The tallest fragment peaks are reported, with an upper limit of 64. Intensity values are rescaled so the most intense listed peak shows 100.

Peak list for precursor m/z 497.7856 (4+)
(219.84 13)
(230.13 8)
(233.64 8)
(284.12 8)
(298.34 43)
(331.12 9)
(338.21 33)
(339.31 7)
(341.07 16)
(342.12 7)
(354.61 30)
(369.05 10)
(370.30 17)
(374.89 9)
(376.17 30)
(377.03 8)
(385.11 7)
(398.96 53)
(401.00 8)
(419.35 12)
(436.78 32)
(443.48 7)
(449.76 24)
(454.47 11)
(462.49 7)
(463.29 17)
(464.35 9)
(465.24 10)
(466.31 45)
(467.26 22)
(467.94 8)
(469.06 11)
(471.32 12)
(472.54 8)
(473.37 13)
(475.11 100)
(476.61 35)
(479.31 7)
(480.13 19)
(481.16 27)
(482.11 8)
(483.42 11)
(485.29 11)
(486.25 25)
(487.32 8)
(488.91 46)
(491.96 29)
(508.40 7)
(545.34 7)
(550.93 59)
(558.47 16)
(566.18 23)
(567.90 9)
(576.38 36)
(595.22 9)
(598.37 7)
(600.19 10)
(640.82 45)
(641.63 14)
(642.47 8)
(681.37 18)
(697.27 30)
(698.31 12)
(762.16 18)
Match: (+229.16)-VHELEK(+229.16)LDVEYR [0.99]
Monoisotopic mass: 1987.1144 Da; Mass error: -0.6 ppm; Intensity explained: 40%; Cleavages seen: 9 of 11; Protein: CAP-Gly domain-containing linker protein 2 (CLIP2, Q9UDT6); Precursor neutral mass: 1987.113 Da; Order taken from the database: V1-H2, Y11-R12
Peak labels: 475.11 is b8+++, 398.96 is b6+++, 640.82 is y8++, 466.31 is b2+, 298.34 is b3++, 576.38 is y7++, 338.21 is y2+, 436.78 is b7+++, 566.18 is y4+, 467.26 is y3+, 762.16 is y10++, 681.37 is y5+, 419.35 is b5++, 233.64 is b2++

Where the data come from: The sample originates from Homo sapiens. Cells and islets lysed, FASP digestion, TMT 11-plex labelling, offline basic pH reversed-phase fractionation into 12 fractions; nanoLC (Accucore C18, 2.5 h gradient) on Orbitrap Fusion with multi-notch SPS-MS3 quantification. Recorded for this sample: run type: fraction series; material: hiPSC-derived pancreatic endocrine cells and adult pancreatic islets (mixed in TMT pool); extract: basic pH reversed-phase peptide fraction. Protease: trypsin. The mass spectrometer used was Orbitrap Fusion, with CID as the fragmentation method. Low-resolution MS/MS; allow 0.5 m/z on fragment masses.